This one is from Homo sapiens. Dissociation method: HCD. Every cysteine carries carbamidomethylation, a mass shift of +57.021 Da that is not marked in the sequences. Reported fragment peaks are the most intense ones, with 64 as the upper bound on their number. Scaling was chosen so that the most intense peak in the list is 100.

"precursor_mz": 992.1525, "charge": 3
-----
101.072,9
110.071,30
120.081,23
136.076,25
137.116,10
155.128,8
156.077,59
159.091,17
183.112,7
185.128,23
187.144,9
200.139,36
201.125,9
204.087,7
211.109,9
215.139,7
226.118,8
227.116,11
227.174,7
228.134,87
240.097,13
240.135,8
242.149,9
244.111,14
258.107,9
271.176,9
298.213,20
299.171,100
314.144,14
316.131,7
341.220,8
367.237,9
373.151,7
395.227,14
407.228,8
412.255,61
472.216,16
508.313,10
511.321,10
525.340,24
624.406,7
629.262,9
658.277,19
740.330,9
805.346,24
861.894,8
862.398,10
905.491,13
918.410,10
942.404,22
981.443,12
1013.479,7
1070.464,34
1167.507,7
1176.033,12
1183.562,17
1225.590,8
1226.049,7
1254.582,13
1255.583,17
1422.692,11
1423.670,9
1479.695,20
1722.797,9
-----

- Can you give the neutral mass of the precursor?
  2973.436 Da, calculated as (m/z − 1.00728) × 3.

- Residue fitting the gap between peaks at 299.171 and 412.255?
  The gap comes to 113.084. The residue that fits is leucine or isoleucine (L/I), residue mass 113.084.

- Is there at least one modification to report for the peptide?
  Nope.

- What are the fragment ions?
  156.077 (y1 +H); 227.116 (y2 +A); 314.144 (y3 +S); 472.216 (y5 +SA); 658.277 (y7 +GE); 805.346 (y8 +F); 942.404 (y9 +H); 1070.464 (y11 +GA); 1183.562 (y12 +L); 1254.582 (y13 +A); 1422.692 (y15 +PA); 1479.695 (y16 +G); 1722.797 (y19 +GGE); 861.894 (y19 2+); 1176.033 (y24 2+); 228.134 (b2 +NL); 299.171 (b3 +A); 412.255 (b4 +L); 525.340 (b5 +L); 624.406 (b6 +V); 981.443 (y21-NH3 2+); 1167.507 (y24-NH3 2+); 211.109 (b2-NH3); 395.227 (b4-NH3); 508.313 (b5-NH3); 200.139 (a2); 271.176 (a3); 185.128 (internal-LA); 226.118 (internal-GPA); 227.174 (internal-LL); 240.097 (internal-EQ-H2O); 240.135 (internal-PAA); 242.149 (internal-ALG); 258.107 (internal-EQ); 298.213 (internal-LAL); 316.131 (internal-WE); 373.151 (internal-GWE); 101.072 (imm Q); 110.071 (imm H); 120.081 (imm F); 159.091 (imm W); 862.398 (y19 2+ 13C); 1255.583 (y13 13C)

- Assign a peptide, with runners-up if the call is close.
  NLALLVGWEQQGGEGPAALGAHFGESASAH, 99%

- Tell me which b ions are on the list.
  b2, b3, b4, b5 and b6.